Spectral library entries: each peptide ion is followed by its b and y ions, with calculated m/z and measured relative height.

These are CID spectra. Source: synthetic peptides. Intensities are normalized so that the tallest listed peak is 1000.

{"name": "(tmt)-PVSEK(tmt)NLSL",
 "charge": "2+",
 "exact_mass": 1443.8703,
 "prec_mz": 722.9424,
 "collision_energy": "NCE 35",
 "mz": [426.291,446.261,500.316,510.300,513.323,557.337,613.879,642.366,657.395,803.519,932.561,999.624,1019.593,1113.667,1118.662],
 "intensity": [130,20,120,10,80,470,820,210,1000,190,80,20,230,10,50],
 "assignment": ["b2","y4","b5++","y7++","b3","b6++","b7++","b4","b8++","y5","y6","b5","y7","b6","y8"]}

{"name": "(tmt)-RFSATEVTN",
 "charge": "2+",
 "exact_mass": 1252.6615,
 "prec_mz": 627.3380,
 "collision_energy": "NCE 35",
 "mz": [234.108,346.208,386.271,396.732,461.253,510.787,533.340,561.311,563.267,620.372,691.409,792.457,868.405,921.499,1020.568,1121.615],
 "intensity": [100,10,40,40,920,730,50,1000,70,60,50,40,10,240,280,80],
 "assignment": ["y2","b4++","b1","b5++","b6++","b7++","b2","b8++","y5","b3","b4","b5","y8","b6","b7","b8"]}

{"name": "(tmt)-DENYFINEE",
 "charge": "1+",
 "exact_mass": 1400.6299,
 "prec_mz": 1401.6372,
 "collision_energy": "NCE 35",
 "mz": [474.240,588.283,751.346,898.414,1011.498,1125.541,1254.584],
 "intensity": [80,210,500,1000,720,430,590],
 "assignment": ["b2","b3","b4","b5","b6","b7","b8"]}

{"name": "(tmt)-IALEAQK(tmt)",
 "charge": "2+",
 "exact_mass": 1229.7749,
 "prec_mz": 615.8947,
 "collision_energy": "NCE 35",
 "mz": [343.254,376.276,414.291,444.771,504.334,527.375,575.371,656.418,704.414,727.455,817.498,855.514,888.535],
 "intensity": [440,330,520,10,230,360,710,590,530,230,470,180,1000],
 "assignment": ["b1","y1","b2","y6++","y2","b3","y3","b4","y4","b5","y5","b6","y6"]}

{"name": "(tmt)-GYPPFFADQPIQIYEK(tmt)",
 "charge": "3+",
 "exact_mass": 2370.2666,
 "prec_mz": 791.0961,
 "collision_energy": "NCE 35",
 "mz": [287.192,376.276,450.255,455.266,505.318,511.808,547.308,560.334,624.363,644.361,668.382,681.877,717.396,781.466,864.464,909.524,912.990,938.497,961.517,1009.534,1022.608,1119.661,1124.561,1252.620,1362.747,1462.757],
 "intensity": [91,654,418,91,691,36,91,582,200,91,1000,91,273,545,55,309,55,200,91,182,127,400,182,527,36,91],
 "assignment": ["b1","y1","b2","y5++","y2","y6++","b3","y7++","y8++","b4","y3","y9++","y10++","y4","y12++","y5","y13++","b6","y14++","b7","y6","y7","b8","b9","y9","b11"]}

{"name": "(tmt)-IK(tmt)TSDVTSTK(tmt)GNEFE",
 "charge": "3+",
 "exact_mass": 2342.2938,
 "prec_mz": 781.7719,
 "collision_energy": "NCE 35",
 "mz": [295.129,343.254,350.760,401.284,444.800,502.313,538.214,551.847,602.371,621.314,645.887,696.411,700.512,728.362,771.878,801.560,875.040,903.551,952.494,960.572,1001.031,1003.619,1025.093,1053.541,1098.628,1102.687,1140.573,1203.735,1241.621,1340.690,1455.716],
 "intensity": [24,24,24,24,60,1000,12,181,265,12,72,36,24,12,24,12,169,48,72,96,108,96,145,84,12,48,120,24,96,181,12],
 "assignment": ["y2","b1","b2++","b3++","b4++","b5++","y4","b6++","b7++","y9++","b8++","b9++","b2","y11++","y12++","b3","b10++","b11++","y6","b12++","y14++","b5","b13++","y7","b14++","b6","y8","b7","y9","y10","y11"]}

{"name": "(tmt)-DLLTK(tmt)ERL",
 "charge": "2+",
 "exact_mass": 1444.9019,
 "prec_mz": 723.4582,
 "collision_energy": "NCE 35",
 "mz": [288.203,345.197,417.246,458.281,494.821,515.339,551.363,571.365,579.860,657.911,672.413,774.503,875.551,988.635,1029.671,1101.719,1158.714],
 "intensity": [70,160,20,80,150,30,1000,110,70,460,50,40,120,100,20,150,120],
 "assignment": ["y2","b1","y3","b2","y6++","b5++","y7++","b3","b6++","b7++","b4","y4","y5","y6","b5","y7","b6"]}